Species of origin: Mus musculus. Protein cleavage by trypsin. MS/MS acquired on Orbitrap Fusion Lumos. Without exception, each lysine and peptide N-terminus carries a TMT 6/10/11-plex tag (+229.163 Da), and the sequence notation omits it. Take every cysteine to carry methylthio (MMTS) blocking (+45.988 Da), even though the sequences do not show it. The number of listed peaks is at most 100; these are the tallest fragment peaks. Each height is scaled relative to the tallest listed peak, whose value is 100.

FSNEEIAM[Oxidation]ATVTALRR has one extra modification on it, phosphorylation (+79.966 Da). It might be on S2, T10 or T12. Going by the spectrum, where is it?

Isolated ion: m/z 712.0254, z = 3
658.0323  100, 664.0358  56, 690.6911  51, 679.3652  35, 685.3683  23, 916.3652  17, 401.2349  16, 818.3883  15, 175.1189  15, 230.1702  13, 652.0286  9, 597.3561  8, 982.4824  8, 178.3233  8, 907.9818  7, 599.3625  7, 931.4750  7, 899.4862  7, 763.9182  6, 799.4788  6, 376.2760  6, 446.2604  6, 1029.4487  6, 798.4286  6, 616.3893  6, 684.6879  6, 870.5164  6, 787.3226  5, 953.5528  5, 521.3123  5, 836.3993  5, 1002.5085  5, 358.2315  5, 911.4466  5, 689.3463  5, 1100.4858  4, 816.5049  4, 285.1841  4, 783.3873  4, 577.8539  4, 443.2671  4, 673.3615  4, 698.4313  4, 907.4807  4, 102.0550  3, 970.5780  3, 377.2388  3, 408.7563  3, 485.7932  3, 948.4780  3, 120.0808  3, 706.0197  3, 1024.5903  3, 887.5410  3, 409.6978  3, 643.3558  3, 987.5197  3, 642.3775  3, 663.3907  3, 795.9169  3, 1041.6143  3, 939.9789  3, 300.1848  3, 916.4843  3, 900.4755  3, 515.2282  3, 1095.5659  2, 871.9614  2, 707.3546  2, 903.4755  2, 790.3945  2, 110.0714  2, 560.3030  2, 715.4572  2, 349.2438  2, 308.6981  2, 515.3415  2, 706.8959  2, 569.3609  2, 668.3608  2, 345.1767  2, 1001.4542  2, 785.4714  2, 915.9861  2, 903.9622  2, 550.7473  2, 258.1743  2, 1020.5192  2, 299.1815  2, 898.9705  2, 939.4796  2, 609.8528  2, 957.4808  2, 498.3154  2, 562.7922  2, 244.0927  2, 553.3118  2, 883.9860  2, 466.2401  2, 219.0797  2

b4 at 787.3226, b5 at 916.3652 and b6 at 1029.4487 can be matched with the modification on S2, but not with it on T10. Ion(s) y5 at 616.3893, b5 at 916.3652 and b6 at 1029.4487: match for S2, no match for T12. The site is S2, that is, FS[Phospho]NEEIAM[Oxidation]ATVTALRR.

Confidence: 0.99
Fragment ions:
- imm E, 102.0550
- imm F, 120.0808
- y1, 175.1189
- cleaved tag, 230.1702
- y4(2+), 258.1743
- y5-NH3(2+), 300.1848
- y5(2+), 308.6981
- a1, 349.2438
- y6(2+), 358.2315
- b1, 377.2388
- y7(2+), 408.7563
- b2-H3PO4, 446.2604
- y4-NH3, 498.3154
- y4, 515.3415
- y10-CH4SO(2+), 521.3123
- y10(2+), 553.3118
- b3-H3PO4, 560.3030
- y11-CH4SO(2+), 577.8539
- y5-NH3, 599.3625
- y11(2+), 609.8528
- y5, 616.3893
- prec-H3PO4(3+), 679.3652
- b4-H3PO4, 689.3463
- prec-CH4SO(3+), 690.6911
- y6-NH3, 698.4313
- prec-H2O(3+), 706.0197
- y6, 715.4572
- y14-CH4SO(2+), 763.9182
- b4, 787.3226
- y14(2+), 795.9169
- y7-NH3, 799.4788
- y7, 816.5049
- b5-H3PO4, 818.3883
- y8-NH3, 870.5164
- y8, 887.5410
- b5, 916.3652
- b6-H3PO4, 931.4750
- y9-CH4SO, 970.5780
- a6, 1001.4542
- b7-H3PO4, 1002.5085
- b6, 1029.4487
- y10-CH4SO, 1041.6143
- b7, 1100.4858